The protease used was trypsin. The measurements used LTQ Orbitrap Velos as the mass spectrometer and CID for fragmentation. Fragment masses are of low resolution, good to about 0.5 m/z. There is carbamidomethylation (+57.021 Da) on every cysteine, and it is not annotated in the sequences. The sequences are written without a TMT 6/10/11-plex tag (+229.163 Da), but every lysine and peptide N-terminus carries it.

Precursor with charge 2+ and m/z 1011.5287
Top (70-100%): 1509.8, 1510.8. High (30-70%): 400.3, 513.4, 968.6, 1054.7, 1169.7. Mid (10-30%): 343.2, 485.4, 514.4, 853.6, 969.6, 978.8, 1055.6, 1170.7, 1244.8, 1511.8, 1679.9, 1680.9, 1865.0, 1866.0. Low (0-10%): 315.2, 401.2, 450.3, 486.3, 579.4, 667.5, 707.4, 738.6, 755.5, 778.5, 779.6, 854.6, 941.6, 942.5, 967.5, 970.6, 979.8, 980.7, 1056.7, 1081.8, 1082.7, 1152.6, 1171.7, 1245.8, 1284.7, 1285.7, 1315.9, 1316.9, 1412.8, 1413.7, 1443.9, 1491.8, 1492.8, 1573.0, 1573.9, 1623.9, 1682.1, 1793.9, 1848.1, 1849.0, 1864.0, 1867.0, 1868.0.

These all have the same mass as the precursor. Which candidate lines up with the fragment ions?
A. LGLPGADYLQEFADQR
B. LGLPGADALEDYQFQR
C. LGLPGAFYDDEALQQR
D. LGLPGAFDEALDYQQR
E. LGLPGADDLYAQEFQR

Option E. How many b and y ions match? 13 for A, 15 for B, 11 for C, 11 for D and 25 for E.

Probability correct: 99%
Peak annotations: 1509.8 is y13; 1510.8 is y13 M+1; 1054.7 is y8; 513.4 is b3; 968.6 is b8; 400.3 is b2; 1169.7 is y9; 1055.6 is y8 M+1; 485.4 is a3; 853.6 is b7; 1170.7 is y9 M+1; 969.6 is b8 M+1; 1679.9 is y15; 1680.9 is y15 M+1; 343.2 is b1; 1244.8 is b10; 514.4 is b3 M+1; 941.6 is y7; 1081.8 is b9; 1412.8 is y12; 854.6 is b7 M+1; 450.3 is y3; 778.5 is y6; 1315.9 is b11; 1573.0 is b13; 401.2 is b2 M+1; 1284.7 is y10; 942.5 is y7 M+1; 1573.9 is b13 M+1; 755.5 is y13^2; 1285.7 is y10 M+1; 1245.8 is b10 M+1; 1492.8 is y13-17; 1413.7 is y12 M+1; 1316.9 is b11 M+1; 738.6 is b6; 779.6 is y6 M+1; 707.4 is y5; 1848.1 is b15; 1443.9 is b12; 667.5 is b5; 1491.8 is y13-18; 1082.7 is b9 M+1; 579.4 is y4; 1152.6 is y9-17